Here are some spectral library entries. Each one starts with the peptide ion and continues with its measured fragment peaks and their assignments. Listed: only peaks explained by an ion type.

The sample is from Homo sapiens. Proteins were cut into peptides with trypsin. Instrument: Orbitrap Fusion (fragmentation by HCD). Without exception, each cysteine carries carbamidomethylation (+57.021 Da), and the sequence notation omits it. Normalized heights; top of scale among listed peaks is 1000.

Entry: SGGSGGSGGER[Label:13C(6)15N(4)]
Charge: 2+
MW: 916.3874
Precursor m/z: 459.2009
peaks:
picco 145.0598: 409 [b2]
picco 428.2126: 376 [y4]
picco 515.2434: 498 [y5]
picco 572.2692: 473 [y6]
picco 629.2886: 1000 [y7]
picco 716.3210: 655 [y8]
picco 773.3369: 520 [y9]
Estimated probability: 99%

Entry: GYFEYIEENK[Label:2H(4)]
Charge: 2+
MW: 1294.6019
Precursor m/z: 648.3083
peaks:
picco 120.0808: 1000 [F immonium]
picco 133.1268: 135 [y1-H2O]
picco 136.0757: 525 [Y immonium]
picco 193.0973: 982 [a2]
picco 221.0921: 295 [b2]
picco 243.1336: 96 [internal IE]
picco 248.1543: 63 [y2-NH3]
picco 249.1227: 279 [internal FE-CO]
picco 265.1186: 95 [internal EY-CO]
picco 265.1803: 266 [y2]
picco 275.1026: 61 [internal EY-H2O]
picco 277.1176: 401 [internal FE]
picco 277.1540: 94 [internal YI]
picco 293.1118: 99 [internal EY]
picco 368.1592: 196 [b3]
picco 372.1757: 94 [internal IEE]
picco 376.2146: 150 [y3-H2O]
picco 394.2231: 141 [y3]
picco 406.2003: 76 [internal EYI]
picco 440.1782: 195 [internal YFE]
picco 505.2570: 138 [y4-H2O]
picco 523.2665: 399 [y4]
picco 636.3530: 391 [y5]
picco 782.3850: 64 [y6-NH3]
picco 799.4141: 896 [y6]
picco 910.4474: 185 [y7-H2O]
picco 928.4551: 519 [y7]
picco 1075.5265: 425 [y8]
Estimated probability: 99%

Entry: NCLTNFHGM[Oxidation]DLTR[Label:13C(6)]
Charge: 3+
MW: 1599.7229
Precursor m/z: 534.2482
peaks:
picco 120.0803: 321 [F immonium]
picco 181.1384: 277 [y1]
picco 275.0807: 487 [b2]
picco 394.2129: 230 [y7-CH4SO++]
picco 395.2707: 277 [y3]
picco 426.2063: 429 [y7++]
picco 499.7455: 367 [y8++]
picco 556.7674: 377 [y9++]
picco 598.7807: 218 [y10-NH3++]
picco 607.2902: 1000 [y10++]
picco 631.8373: 244 [y11-CH4SO++]
picco 650.3596: 730 [y6-CH4SO]
picco 663.8274: 364 [y11++]
picco 714.3536: 621 [y6]
picco 787.4094: 390 [y7-CH4SO]
picco 851.4167: 267 [y7]
Estimated probability: 99%

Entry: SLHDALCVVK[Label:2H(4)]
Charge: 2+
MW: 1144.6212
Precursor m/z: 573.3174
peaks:
picco 133.1270: 95 [y1-H2O]
picco 134.1109: 62 [y1-NH3]
picco 151.1370: 249 [y1]
picco 173.1288: 355 [a2]
picco 201.1229: 88 [b2]
picco 250.2048: 149 [y2]
picco 320.1723: 151 [b3-H2O]
picco 338.1812: 150 [b3]
picco 453.2115: 83 [b4]
picco 473.2590: 1000 [y8++]
picco 509.3083: 110 [y4]
picco 524.2441: 126 [b5]
picco 637.3314: 159 [b6]
picco 693.4235: 137 [y6]
picco 797.3613: 230 [b7]
picco 808.4518: 682 [y7]
picco 896.4192: 134 [b8]
picco 945.5029: 265 [y8]
Estimated probability: 99%

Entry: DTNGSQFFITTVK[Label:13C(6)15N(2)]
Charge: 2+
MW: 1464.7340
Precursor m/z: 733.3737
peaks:
picco 120.0805: 72 [F immonium]
picco 137.1161: 218 [y1-H2O]
picco 155.1270: 270 [y1]
picco 172.0717: 163 [internal NG]
picco 189.0867: 471 [a2]
picco 198.0882: 81 [internal TN-H2O]
picco 199.0716: 285 [b2-H2O]
picco 215.1390: 254 [internal IT]
picco 216.0980: 124 [internal TN]
picco 217.0816: 309 [b2]
picco 254.1946: 234 [y2]
picco 295.1431: 80 [internal FF]
picco 313.1147: 156 [b3-H2O]
picco 331.1240: 71 [b3]
picco 355.2436: 373 [y3]
picco 370.1362: 86 [b4-H2O]
picco 388.1469: 150 [b4]
picco 456.2908: 1000 [y4]
picco 457.1688: 102 [b5-H2O]
picco 458.1507: 92 [b5-NH3]
picco 475.1823: 78 [b5]
picco 569.3762: 492 [y5]
picco 716.4445: 753 [y6]
picco 863.5118: 998 [y7]
picco 974.5488: 274 [y8-NH3]
picco 991.5709: 492 [y8]
picco 1078.6044: 381 [y9]
picco 1117.6210: 83 [y10-H2O]
picco 1135.6240: 581 [y10]
picco 1232.6313: 107 [y11-NH3]
picco 1249.6736: 228 [y11]
Estimated probability: 99%